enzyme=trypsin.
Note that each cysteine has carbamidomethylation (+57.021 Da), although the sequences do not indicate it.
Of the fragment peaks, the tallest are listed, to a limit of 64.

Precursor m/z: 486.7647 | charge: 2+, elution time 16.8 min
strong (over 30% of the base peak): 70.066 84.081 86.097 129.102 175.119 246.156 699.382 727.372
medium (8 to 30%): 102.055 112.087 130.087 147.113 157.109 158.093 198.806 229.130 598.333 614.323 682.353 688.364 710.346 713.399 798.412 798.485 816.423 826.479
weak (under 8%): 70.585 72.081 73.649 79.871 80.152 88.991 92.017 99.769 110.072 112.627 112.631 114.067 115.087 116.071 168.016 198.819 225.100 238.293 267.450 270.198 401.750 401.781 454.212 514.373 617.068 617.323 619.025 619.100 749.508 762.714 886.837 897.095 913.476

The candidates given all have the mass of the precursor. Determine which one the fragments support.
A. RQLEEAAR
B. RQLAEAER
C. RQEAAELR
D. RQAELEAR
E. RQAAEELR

RQAELEAR (D).

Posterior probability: 99%
Marked peaks:
y1: 175.119
y2: 246.156
y5: 617.323
y6: 688.364
y7: 816.423
b5: 598.333
b6: 727.372
b7: 798.412
y1-H2O: 157.109
y1-NH3: 158.093
y2-NH3: 229.130
b6-NH3: 710.346
a6: 699.382
immonium L/I: 86.097
immonium E: 102.055
immonium R-NH3: 112.087